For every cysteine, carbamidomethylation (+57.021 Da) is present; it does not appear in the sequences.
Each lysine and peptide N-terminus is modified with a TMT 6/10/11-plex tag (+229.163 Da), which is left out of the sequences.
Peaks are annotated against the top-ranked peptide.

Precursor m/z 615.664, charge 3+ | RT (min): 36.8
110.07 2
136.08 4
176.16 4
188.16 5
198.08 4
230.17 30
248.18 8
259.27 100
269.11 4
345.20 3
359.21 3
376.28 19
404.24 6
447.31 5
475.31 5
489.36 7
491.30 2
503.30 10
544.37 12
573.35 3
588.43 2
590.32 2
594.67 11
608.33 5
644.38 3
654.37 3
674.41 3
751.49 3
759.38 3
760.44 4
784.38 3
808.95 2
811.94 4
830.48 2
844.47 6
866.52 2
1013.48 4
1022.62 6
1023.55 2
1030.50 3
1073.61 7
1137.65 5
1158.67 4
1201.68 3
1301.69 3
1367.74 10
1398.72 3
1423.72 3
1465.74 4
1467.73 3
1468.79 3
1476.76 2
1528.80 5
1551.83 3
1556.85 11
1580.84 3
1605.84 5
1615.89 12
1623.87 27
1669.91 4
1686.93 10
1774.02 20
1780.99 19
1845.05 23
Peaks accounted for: 136.08 = imm Y, 230.17 = whole tag, 376.28 = y1, 489.36 = y2, 503.30 = y6-NH3²⁺, 588.43 = y3, 751.49 = y4, 759.38 = b5-CH4SO, 866.52 = y5, 1022.62 = y6, 1030.50 = b7-CH4SO, 1137.65 = y7, 1367.74 = y9, 1468.79 = y10
Interpretation: M(+15.99)TTEDRDYVIK
Match probability: 90%
Calculated mass: 1843.9755 Da; Matched intensity: 21%; Residues whose order the peaks leave open: T3-E4

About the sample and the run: The sample was sourced from Bacillus subtilis PY79. The study asks how metabolic differentiation during sporulation, which depends on the mdfA (yjbA) gene, affects the proteome of mature Bacillus subtilis spores. Wild-type and mdfA deletion spores were labelled with two TMT10plex tags (129C and 130N), combined, and split into eight high-pH reversed-phase fractions. Sample conditions: strain: PY79; material: mature spores; extract: high pH reversed-phase peptide fraction; fraction: 3. Protease for the digest: trypsin. MS used: Orbitrap Fusion.